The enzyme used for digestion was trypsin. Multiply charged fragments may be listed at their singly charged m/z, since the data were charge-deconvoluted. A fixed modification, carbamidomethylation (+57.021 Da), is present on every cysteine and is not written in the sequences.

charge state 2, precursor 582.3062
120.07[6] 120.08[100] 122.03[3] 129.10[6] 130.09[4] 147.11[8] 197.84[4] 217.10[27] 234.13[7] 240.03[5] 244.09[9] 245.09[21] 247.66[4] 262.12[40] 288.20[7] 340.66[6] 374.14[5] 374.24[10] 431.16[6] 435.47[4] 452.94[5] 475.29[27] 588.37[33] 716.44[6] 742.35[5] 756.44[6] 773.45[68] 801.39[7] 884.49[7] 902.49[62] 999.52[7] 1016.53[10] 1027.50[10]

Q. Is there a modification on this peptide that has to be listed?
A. No.

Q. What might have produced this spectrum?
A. FNEGQLTNIK 99%

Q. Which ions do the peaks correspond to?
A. {"120.08": "F immonium", "129.10": "y1-H2O", "130.09": "y1-NH3", "147.11": "y1", "234.13": "a2", "244.09": "NE internal", "245.09": "b2-NH3", "262.12": "b2", "374.14": "b3-NH3", "374.24": "y3", "431.16": "b4-NH3", "475.29": "y4", "588.37": "y5", "716.44": "y6", "773.45": "y7", "884.49": "y8-H2O", "902.49": "y8", "999.52": "y9-NH3", "1016.53": "y9"}